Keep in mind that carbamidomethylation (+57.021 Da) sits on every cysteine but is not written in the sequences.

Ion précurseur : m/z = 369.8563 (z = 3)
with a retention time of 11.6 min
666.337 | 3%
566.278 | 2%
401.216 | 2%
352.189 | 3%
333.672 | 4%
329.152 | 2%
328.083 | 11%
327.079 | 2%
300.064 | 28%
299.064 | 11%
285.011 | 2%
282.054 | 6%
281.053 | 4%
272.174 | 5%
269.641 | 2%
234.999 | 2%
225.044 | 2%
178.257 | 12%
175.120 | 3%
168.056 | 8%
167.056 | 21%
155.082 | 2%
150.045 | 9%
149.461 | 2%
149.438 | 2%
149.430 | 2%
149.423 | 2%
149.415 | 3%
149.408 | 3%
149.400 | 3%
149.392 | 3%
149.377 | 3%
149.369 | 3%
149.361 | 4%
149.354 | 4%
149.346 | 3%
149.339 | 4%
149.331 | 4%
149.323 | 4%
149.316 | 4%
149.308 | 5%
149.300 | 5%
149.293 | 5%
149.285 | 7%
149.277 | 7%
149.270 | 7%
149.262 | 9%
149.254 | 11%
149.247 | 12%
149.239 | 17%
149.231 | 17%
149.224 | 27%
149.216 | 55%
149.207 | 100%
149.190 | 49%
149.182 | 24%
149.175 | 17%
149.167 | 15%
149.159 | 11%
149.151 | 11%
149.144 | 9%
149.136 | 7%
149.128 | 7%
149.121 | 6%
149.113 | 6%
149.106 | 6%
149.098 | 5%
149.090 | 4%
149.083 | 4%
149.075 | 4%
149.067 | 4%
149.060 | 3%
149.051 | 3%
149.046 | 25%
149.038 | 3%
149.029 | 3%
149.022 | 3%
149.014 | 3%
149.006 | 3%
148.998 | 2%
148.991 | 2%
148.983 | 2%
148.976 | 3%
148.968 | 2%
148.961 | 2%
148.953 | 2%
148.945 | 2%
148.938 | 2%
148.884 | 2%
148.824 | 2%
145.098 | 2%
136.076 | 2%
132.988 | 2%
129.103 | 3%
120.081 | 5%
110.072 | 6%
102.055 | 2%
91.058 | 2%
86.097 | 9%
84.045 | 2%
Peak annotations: 175.120 [y1], 272.174 [y2], 401.216 [y3], 269.641 [y4^2], 666.337 [y6], 333.672 [y6^2], 329.152 [b3], 84.045 [immonium E-H2O], 86.097 [immonium L/I], 102.055 [immonium E], 110.072 [immonium H]
Interpretation: QAEIAGHEPR
Posterior probability: 0.35
Other contenders: another sequence or form, probability 0.65
Neutral mass: 1106.547 Da

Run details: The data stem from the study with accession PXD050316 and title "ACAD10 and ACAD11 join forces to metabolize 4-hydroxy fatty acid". Source species: Homo sapiens. The sample: material: cell lysate affinity pull-down; extract: anti-HA pull-down. Cleavage enzyme: trypsin. The spectra come from Orbitrap Fusion Lumos, and fragmentation was by HCD.